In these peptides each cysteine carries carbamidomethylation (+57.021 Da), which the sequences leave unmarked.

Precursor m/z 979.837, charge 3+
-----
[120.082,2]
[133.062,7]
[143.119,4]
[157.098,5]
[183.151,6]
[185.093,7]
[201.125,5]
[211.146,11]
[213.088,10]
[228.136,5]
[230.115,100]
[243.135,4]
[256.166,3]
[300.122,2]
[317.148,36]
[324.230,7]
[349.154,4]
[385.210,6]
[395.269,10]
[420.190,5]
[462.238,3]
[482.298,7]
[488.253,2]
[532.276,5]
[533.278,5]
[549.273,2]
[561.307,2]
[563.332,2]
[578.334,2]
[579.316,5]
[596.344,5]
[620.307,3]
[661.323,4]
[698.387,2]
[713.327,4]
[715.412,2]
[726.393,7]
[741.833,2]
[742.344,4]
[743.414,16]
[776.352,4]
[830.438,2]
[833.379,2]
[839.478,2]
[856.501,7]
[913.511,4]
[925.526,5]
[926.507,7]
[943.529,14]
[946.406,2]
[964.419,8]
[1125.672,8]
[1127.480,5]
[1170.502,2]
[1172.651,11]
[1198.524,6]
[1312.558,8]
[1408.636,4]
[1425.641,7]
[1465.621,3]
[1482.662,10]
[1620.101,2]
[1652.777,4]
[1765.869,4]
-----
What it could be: {"AALEFEDGMYANLGIGIPLLASNFISPN": "almost certain"}
Molecular formula: C134H205N31O41S
Theoretical neutral mass: 2936.4630 Da
Source protein: Succinyl-CoA:3-ketoacid coenzyme A transferase 1, mitochondrial (OXCT1, P55809)
Taxon: Homo sapiens
Observed mass: 2936.489 Da
Order taken from the database: A1-L3, I15-G16, P18-I25
Ion assignments:
-----
[120.082,2] (imm. F)
[133.062,7] (y1)
[143.119,4] (unknown)
[157.098,5] (int. SP-28)
[183.151,6] (int. IP-28)
[185.093,7] (int. SP)
[201.125,5] (int. IS)
[211.146,11] (int. IP)
[213.088,10] (y2-17)
[228.136,5] (int. NL)
[230.115,100] (y2)
[243.135,4] (int. LE)
[256.166,3] (b3)
[300.122,2] (y3-17)
[317.148,36] (y3)
[324.230,7] (int. IPL)
[349.154,4] (int. YAN)
[385.210,6] (b4)
[395.269,10] (int. PLLA)
[420.190,5] (int. ASNF)
[462.238,3] (int. YANL)
[482.298,7] (int. PLLAS)
[488.253,2] (unknown)
[532.276,5] (b5)
[533.278,5] (unknown)
[549.273,2] (unknown)
[561.307,2] (unknown)
[563.332,2] (unknown)
[578.334,2] (unknown)
[579.316,5] (unknown)
[596.344,5] (int. PLLASN)
[620.307,3] (unknown)
[661.323,4] (b6)
[698.387,2] (unknown)
[713.327,4] (unknown)
[715.412,2] (unknown)
[726.393,7] (unknown)
[741.833,2] (unknown)
[742.344,4] (unknown)
[743.414,16] (unknown)
[776.352,4] (b7)
[830.438,2] (unknown)
[833.379,2] (b8)
[839.478,2] (unknown)
[856.501,7] (unknown)
[913.511,4] (unknown)
[925.526,5] (unknown)
[926.507,7] (unknown)
[943.529,14] (unknown)
[946.406,2] (b9-18)
[964.419,8] (b9)
[1125.672,8] (unknown)
[1127.480,5] (b10)
[1170.502,2] (unknown)
[1172.651,11] (y11)
[1198.524,6] (b11)
[1312.558,8] (b12)
[1408.636,4] (b13-17)
[1425.641,7] (b13)
[1465.621,3] (b14-17)
[1482.662,10] (b14)
[1620.101,2] (unknown)
[1652.777,4] (b16)
[1765.869,4] (b17)
-----

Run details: Species: Homo sapiens. Dissociation method: HCD.